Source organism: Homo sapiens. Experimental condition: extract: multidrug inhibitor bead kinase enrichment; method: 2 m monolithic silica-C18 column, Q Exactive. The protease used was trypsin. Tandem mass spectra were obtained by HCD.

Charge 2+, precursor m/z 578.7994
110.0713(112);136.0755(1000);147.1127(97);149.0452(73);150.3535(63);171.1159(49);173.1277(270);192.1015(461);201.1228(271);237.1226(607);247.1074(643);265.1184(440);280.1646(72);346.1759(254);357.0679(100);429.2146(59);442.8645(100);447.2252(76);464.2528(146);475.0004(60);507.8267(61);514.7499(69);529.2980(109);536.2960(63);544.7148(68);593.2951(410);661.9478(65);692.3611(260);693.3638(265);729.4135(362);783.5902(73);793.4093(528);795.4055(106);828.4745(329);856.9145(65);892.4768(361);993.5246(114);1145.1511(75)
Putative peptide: YTVTVEGM(ox)IK
Estimated probability: 99%
Chemical formula: C51H85N11O17S; Mass error: -0.3 ppm; Intensity explained: 75%; Bond coverage: 7 of 9; Protein's organism: Homo sapiens; Measured neutral mass: 1155.584 Da; Residues whose order the peaks leave open: G7-I9
Peaks accounted for: y1 (147.1127), y4 (464.2528), y5 (593.2951), y6 (692.3611), y7 (793.4093), y8 (892.4768), y9 (993.5246), b2 (265.1184), y5-CH4SO (529.2980), y7-CH4SO (729.4135), y8-CH4SO (828.4745), b2-H2O (247.1074), b3-H2O (346.1759), b4-H2O (447.2252), a2 (237.1226), int(TV-CO) (173.1277), int(TV) (201.1228), Imm-Y (136.0755)